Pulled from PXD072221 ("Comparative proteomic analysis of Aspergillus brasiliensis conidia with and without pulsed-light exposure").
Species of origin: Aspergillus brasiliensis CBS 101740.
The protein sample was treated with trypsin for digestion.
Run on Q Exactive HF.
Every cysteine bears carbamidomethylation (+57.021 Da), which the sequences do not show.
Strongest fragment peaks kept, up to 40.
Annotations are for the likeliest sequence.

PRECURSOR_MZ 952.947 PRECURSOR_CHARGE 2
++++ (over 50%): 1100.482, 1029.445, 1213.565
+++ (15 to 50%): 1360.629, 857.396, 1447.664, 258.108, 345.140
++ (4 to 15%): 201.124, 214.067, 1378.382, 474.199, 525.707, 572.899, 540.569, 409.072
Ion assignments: y7+ 857.396 | y9+ 1029.445 | y10+ 1100.482 | y11+ 1213.565 | y12+ 1360.629 | y13+ 1447.664 | b2+ 201.124 | int QE 258.108 | int QES 345.140
Top hit: SLQESFIAGDTYETSTR [very likely, 90%]
Elemental formula: C81H125N21O32
Explained intensity: 82%
Protein: BTB domain transcription factor (ASPBRDRAFT_178093, A0A1L9UKB6)
Precursor neutral mass: 1903.879 Da
Stretches of unproven order: S1-L2, Q3-E4, G9-D10, T11-R17